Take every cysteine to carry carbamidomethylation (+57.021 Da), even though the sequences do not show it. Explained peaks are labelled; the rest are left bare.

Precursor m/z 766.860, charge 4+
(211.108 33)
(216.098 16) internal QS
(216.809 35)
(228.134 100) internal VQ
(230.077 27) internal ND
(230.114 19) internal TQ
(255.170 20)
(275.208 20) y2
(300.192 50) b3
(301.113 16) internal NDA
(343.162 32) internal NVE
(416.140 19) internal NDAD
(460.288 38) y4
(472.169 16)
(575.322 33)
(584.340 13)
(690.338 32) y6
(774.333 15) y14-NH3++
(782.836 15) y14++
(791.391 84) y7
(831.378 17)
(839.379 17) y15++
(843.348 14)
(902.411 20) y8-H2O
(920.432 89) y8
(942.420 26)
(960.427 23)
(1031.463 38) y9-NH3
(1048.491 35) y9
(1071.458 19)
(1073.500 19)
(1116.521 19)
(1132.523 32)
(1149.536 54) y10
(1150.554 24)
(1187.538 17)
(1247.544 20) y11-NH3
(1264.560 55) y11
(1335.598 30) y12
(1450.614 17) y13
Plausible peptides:
#1 SLVQSGDTEKNVELNDADTQETDDNAKK (99%)
Formula: C123H202N36O55
Share of listed intensity explained: 70%
Bonds covered: 13 of 27
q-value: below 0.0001
Taxon: Echinococcus multilocularis
Measured neutral mass: 3063.411 Da

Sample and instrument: Biological source: Echinococcus multilocularis. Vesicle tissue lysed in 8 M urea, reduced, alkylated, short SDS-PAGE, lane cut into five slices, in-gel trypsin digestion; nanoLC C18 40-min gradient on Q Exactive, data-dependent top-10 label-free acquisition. The sample: material: metacestode vesicle tissue; method: nanoLC C18, Q Exactive, data-dependent label-free. The digestion used trypsin. The fragmentation method was HCD.